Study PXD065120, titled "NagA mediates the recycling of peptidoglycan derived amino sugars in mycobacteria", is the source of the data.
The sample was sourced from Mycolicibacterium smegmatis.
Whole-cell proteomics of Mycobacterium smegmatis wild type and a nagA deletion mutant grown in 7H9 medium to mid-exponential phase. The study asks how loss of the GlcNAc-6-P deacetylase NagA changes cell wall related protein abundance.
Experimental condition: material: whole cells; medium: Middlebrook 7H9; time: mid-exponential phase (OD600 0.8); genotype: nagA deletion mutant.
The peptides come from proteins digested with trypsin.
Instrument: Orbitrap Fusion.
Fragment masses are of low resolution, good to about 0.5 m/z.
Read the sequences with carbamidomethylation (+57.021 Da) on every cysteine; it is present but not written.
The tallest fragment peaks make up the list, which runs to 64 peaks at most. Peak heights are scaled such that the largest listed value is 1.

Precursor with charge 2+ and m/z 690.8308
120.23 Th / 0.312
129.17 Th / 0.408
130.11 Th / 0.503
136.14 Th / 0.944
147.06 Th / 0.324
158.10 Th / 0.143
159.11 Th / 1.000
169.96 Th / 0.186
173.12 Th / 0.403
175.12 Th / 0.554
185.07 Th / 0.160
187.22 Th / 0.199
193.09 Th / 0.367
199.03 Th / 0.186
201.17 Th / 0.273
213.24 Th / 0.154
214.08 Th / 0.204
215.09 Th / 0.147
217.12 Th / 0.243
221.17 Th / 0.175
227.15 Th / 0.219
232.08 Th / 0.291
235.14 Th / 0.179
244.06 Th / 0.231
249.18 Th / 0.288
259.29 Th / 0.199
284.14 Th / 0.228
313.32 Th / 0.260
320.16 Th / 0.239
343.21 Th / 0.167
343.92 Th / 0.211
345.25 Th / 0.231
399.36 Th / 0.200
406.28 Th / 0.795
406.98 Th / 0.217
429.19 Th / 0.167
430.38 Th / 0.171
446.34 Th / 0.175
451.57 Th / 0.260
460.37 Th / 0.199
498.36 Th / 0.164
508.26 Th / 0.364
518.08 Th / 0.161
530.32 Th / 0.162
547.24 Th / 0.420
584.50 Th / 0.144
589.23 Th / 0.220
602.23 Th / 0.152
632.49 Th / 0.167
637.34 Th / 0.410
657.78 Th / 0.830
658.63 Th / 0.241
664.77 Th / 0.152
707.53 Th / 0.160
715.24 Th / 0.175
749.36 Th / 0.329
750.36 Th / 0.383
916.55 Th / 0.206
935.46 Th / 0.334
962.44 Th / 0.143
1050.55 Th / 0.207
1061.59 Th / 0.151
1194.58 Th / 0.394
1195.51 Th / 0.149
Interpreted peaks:
y1 +R 175.12
y2 +G 232.08
y3 +L 345.25
y4 +Y 508.26
y5 +E 637.34
y6 +L 750.36
y8 +GQ 935.46
y9 +D 1050.55
y11 +GS 1194.58
b2 +WG 244.06
y1-NH3 158.10
y2-H2O 214.08
immonium Y 136.14
y11 iso1 1195.51
Candidate: WGSDGQLEYLGR [0.99]
PTMs: none | Molecular formula: C61H89N17O20 | Theoretical neutral mass: 1379.6470 Da | Error: +0.0 ppm | Explained intensity: 27% | Neutral mass: 1379.647 Da